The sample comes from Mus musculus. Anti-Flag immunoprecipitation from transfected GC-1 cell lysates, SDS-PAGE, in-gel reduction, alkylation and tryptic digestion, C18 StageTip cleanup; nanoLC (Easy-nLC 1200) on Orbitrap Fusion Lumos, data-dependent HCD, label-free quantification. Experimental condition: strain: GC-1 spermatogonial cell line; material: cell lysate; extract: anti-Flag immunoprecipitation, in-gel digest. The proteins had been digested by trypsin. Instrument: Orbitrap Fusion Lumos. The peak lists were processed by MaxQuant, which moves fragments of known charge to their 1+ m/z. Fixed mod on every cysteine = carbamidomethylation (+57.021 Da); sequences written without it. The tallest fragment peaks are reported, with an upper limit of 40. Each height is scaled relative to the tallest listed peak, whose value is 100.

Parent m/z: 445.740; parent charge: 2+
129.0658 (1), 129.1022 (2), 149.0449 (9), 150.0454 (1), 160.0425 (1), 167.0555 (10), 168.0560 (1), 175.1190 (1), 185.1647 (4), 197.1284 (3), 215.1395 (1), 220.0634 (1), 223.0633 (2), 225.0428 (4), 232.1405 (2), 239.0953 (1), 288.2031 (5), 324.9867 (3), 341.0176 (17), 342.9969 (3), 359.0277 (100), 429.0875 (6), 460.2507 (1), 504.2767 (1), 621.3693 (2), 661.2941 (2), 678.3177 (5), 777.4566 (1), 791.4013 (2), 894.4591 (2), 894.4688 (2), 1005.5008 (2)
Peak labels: y1 175.1190 | y2 232.1405 | y4 460.2507 | y5 678.3177 | y6 791.4013 | y5-NH3 661.2941 | a2 185.1647
Possible peptides:
* VLW[Dioxidation]DLGR, 40%
Observed mass: 889.465 Da